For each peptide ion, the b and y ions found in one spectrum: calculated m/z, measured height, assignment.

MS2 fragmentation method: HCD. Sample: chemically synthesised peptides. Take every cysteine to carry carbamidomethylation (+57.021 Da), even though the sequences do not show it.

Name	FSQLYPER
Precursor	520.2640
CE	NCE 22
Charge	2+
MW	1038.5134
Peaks
175.119;4 "y1"
235.108;22 "b2"
282.642;3 "y4 2+"
304.162;2 "y2"
363.166;34 "b3"
401.214;89 "y3"
403.214;42 "y6 2+"
446.730;16 "y7 2+"
476.250;27 "b4"
564.278;100 "y4"
639.314;15 "b5"
677.362;76 "y5"
805.420;33 "y6"
865.409;1 "b7"
892.452;20 "y7"
$$$$

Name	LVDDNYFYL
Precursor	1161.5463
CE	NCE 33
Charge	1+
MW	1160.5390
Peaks
213.160;64 "b2"
295.165;32 "y2"
328.187;37 "b3"
442.234;11 "y3"
443.214;38 "b4"
557.257;41 "b5"
720.320;100 "b6"
867.388;11 "b7"
$$$$

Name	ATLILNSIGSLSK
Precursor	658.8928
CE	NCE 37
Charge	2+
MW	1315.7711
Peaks
147.113;14 "y1"
173.092;38 "b2"
234.145;47 "y2"
286.176;58 "b3"
347.229;27 "y3"
399.260;22 "b4"
434.261;35 "y4"
491.282;100 "y5"
512.344;2 "b5"
604.366;36 "y6"
691.398;51 "y7"
805.441;77 "y8"
918.525;99 "y9"
1031.609;28 "y10"
1144.694;7 "y11"
$$$$